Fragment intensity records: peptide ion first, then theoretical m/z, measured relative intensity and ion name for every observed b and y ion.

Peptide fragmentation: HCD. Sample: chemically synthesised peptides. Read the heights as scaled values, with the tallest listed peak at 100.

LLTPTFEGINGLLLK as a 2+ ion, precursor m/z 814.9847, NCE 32
(147.1128,47) <y1>
(227.1754,78) <b2>
(651.3768,57) <y12²⁺>
(657.4294,33) <y6>
(827.5349,59) <y8>
(956.5775,47) <y9>
(1204.6936,43) <y11>
(1301.7463,100) <y12>
(1402.7941,32) <y13>

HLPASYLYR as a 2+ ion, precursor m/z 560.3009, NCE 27
(175.1190,1) <y1>
(251.1503,84) <b2>
(338.1823,1) <y2>
(391.7134,1) <b7²⁺>
(419.2401,1) <b4>
(435.2294,4) <y7²⁺>
(451.2664,1) <y3>
(491.7715,2) <y8²⁺>
(614.3297,1) <y4>
(669.3355,1) <b6>
(701.3617,1) <y5>
(772.3988,1) <y6>
(782.4196,1) <b7>
(869.4516,100) <y7>
(945.4828,1) <b8>
(982.5356,4) <y8>

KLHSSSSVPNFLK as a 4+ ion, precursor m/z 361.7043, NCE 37
(127.0866,3) <b3³⁺>
(147.1128,100) <y1>
(204.1363,17) <y3²⁺>
(233.6423,2) <b4²⁺>
(242.1863,14) <b2>
(260.1969,42) <y2>
(261.1577,8) <y4²⁺>
(277.1583,10) <b5²⁺>
(309.6841,15) <y5²⁺>
(320.6743,12) <b6²⁺>
(364.1903,14) <b7²⁺>
(379.2452,16) <b3>
(407.2653,30) <y3>
(466.2773,9) <b4>
(521.3082,28) <y4>
(553.3093,8) <b5>
(618.3610,31) <y5>
(640.3413,10) <b6>
(727.3734,16) <b7>